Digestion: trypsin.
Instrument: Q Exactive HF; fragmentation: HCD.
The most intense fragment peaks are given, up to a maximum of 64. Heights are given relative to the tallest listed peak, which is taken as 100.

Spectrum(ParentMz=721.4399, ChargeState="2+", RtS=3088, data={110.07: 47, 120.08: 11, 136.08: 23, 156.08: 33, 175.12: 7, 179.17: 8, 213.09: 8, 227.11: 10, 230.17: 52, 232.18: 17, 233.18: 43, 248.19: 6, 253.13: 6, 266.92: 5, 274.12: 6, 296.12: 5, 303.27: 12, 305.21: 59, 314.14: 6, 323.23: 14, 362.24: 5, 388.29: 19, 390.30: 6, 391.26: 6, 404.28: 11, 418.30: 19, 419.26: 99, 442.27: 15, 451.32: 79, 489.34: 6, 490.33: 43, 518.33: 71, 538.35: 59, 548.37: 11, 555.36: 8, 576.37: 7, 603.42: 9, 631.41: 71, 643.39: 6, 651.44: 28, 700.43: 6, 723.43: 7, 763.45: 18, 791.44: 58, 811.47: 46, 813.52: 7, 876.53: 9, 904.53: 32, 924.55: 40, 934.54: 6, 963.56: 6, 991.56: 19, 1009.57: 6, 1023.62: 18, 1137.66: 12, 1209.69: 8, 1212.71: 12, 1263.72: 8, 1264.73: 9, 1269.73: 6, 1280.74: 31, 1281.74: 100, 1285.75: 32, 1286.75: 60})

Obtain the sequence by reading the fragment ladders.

The precursor's neutral mass is 1440.865 Da, given m/z 721.4399 and charge 2+.

The y series goes from the C-terminus, and its starting value is water plus a proton (19.018):
y1 451.32: +432.30 = K(+304.21)
y2 538.35: +87.03 = S
y3 651.44: +113.09 = L/I
y4 811.47: +160.03 = C(+57.02)
y5 924.55: +113.08 = L/I
y6 1023.62: +99.07 = V
From the last y ion up to MH+: 418.25 = N with the terminal +304.21

b ions: N-terminus first, starting mass one proton (1.007):
b1 419.26: +418.25 = N with the terminal +304.21
b2 518.33: +99.07 = V
b3 631.41: +113.08 = L/I
b4 791.44: +160.03 = C(+57.02)
b5 904.53: +113.09 = L/I
b6 991.56: +87.03 = S
Remaining mass between the last b ion and MH+ - H2O: 432.30 = K(+304.21)

It matches [TMTpro]-NVLC[Carbamidomethyl]LSK[TMTpro], which is 1440.862 Da by calculation. These steps cannot tell L from I.

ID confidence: 99%
Annotation:
274.12 int(LC[Carbamidomethyl])
305.21 cleaved tag
391.26 a1
419.26 b1
451.32 y1
490.33 a2
518.33 b2
538.35 y2
603.42 a3
631.41 b3
651.44 y3
763.45 a4
791.44 b4
811.47 y4
876.53 a5
904.53 b5
924.55 y5
963.56 a6
991.56 b6
1023.62 y6